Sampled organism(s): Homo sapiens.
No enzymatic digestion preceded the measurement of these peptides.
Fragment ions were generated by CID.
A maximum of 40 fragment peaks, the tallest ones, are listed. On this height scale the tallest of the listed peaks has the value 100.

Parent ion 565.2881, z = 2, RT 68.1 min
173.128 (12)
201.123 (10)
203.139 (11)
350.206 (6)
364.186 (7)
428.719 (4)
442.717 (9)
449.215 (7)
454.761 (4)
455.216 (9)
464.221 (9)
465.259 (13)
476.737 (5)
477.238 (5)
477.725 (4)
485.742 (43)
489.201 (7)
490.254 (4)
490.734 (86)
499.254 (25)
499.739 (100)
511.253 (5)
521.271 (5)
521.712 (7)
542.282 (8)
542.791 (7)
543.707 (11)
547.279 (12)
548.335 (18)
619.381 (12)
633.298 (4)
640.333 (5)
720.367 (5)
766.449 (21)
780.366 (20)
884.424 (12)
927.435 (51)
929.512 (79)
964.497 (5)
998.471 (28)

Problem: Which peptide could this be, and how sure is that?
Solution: TPRDYFFAL
Certainty: 98%

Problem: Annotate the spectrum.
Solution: 203.139 y2, 350.206 y3, 455.216 b7-H2O++, 464.221 b7++, 490.734 b8-H2O++, 499.739 b8++, 633.298 b5, 780.366 b6, 927.435 b7, 998.471 b8